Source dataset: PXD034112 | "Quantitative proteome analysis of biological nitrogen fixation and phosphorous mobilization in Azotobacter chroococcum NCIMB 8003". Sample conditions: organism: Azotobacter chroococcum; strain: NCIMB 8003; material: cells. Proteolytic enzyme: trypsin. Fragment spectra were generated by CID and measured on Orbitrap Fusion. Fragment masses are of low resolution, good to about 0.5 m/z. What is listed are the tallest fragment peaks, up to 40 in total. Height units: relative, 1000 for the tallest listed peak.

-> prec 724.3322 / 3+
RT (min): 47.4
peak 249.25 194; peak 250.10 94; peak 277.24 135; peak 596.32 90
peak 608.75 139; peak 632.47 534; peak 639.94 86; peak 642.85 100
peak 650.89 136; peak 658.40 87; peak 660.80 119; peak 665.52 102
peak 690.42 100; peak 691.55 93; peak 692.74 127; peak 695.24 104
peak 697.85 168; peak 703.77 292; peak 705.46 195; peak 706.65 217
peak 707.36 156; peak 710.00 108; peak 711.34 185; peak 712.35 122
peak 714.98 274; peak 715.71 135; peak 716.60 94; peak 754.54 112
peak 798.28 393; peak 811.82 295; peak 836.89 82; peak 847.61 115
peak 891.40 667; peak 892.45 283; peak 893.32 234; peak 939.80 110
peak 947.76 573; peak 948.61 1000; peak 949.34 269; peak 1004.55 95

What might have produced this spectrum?
1. YLLC(cam)NADEM(ox)EPNTWKDR 99%

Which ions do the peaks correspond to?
{"a2": 249.25, "b2": 277.24, "y15^3+": 632.47, "y5": 705.46, "a6": 707.36, "y12^2+": 754.54, "y13^2+": 811.82, "y14^2+": 891.40, "y15^2+": 947.76, "y16^2+": 1004.55}